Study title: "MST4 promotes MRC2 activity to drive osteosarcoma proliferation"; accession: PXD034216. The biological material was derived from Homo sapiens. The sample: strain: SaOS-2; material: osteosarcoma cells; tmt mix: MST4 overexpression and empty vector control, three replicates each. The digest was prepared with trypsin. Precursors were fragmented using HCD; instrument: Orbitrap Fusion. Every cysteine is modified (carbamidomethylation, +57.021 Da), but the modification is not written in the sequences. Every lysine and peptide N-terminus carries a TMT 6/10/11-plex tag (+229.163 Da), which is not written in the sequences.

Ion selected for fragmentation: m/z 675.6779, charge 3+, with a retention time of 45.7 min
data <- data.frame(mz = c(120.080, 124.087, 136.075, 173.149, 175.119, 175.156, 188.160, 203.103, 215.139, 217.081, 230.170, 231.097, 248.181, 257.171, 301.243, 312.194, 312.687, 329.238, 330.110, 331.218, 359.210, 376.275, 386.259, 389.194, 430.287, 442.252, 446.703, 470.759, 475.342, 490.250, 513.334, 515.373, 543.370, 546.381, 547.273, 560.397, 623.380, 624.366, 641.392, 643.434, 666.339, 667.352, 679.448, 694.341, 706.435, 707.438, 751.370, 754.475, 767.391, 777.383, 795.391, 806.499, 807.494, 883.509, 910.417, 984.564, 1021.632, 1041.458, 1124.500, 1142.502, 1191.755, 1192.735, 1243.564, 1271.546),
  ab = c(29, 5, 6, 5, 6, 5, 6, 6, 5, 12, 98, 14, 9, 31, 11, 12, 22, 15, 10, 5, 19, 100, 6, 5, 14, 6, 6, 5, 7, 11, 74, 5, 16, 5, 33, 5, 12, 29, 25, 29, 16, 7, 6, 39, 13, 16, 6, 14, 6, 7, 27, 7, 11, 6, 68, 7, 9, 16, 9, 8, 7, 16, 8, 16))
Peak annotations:
| m/z | ion |
|---|---|
| 376.275 | y1 |
| 513.334 | y2 |
| 257.171 | y2^2 |
| 641.392 | y3 |
| 754.475 | y4 |
| 984.564 | y6 |
| 666.339 | y9^2 |
| 359.210 | b1 |
| 490.250 | b2 |
| 547.273 | b3 |
| 694.341 | b4 |
| 795.391 | b5 |
| 910.417 | b6 |
| 1041.458 | b7 |
| 1142.502 | b8 |
| 1271.546 | b9 |
| 623.380 | y3-H2O |
| 624.366 | y3-NH3 |
| 312.687 | y3-NH3^2 |
| 777.383 | b5-H2O |
| 1124.500 | b8-H2O |
| 331.218 | a1 |
| 767.391 | a5 |
| 203.103 | int. TE-CO |
| 217.081 | int. TN(+0.98) |
| 231.097 | int. TE |
| 120.080 | imm F |
| 230.170 | intact tag |
Match: EMGFTN(+0.98)MTEIQHK
Posterior probability: 99%
Other candidates: none close
Modifications: deamidation on N6; Theoretical neutral mass: 2024.0113 Da; Intensity explained: 71%; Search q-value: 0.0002; Protein: ATP-dependent RNA helicase DDX18 (DDX18, Q9NVP1); Location: 196-208; Organism: Homo sapiens; Measured neutral mass: 2024.012 Da; Order not shown by the fragments: none